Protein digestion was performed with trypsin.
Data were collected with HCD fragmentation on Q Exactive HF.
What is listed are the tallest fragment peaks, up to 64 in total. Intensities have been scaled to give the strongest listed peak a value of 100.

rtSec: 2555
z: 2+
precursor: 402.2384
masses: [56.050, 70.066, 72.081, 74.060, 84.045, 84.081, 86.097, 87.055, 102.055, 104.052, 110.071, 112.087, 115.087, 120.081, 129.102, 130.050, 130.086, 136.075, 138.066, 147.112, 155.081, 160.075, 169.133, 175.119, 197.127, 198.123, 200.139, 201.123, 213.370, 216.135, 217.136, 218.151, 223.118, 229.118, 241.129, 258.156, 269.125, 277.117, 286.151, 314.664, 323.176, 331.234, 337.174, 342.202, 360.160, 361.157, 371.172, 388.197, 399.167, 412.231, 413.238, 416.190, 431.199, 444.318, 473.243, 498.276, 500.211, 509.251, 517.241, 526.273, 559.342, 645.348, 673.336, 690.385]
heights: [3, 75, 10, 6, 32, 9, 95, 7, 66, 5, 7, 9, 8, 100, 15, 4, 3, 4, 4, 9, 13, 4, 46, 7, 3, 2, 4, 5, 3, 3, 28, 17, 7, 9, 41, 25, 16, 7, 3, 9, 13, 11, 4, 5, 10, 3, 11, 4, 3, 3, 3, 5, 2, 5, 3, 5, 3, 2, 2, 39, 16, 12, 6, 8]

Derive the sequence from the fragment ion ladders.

The neutral mass calculated from the precursor m/z 402.2384 and charge 2+ is 802.462 Da.

y ions: C-terminus first, starting mass water plus a proton (19.018):
y1 147.112: +128.094 = K
y2 218.151: +71.039 = A
y3 331.234: +113.083 = L/I
y4 444.318: +113.084 = L/I
y5 559.342: +115.024 = D
y6 690.385: +131.043 = M
From the final y ion to the whole peptide (MH+): 113.08 = L/I

The b series goes from the N-terminus, and its starting value is a proton (1.007):
b? 360.160: +359.153 = unidentified residues
b? 473.243: +113.083 = L/I
MH+ - H2O - last b ion: 312.22 = possibly R + R

The matched sequence, LMDIIAK, has a theoretical mass of 802.462 Da. Caveat: nothing in these steps tells L from I.

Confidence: 99%
Fragment assignments: L/I immonium (86.10), a2 (217.14), y2 (218.15), y5 (559.34), y1-H2O (129.10), y3 (331.23), b3 (360.16), K-NH3 immonium (84.08), y1 (147.11), y6 (690.39), y4 (444.32), M immonium (104.05), y2-NH3 (201.12), internal-DII (342.20), y2-H2O (200.14), y1-NH3 (130.09), internal-DIIA (413.24), b4 (473.24)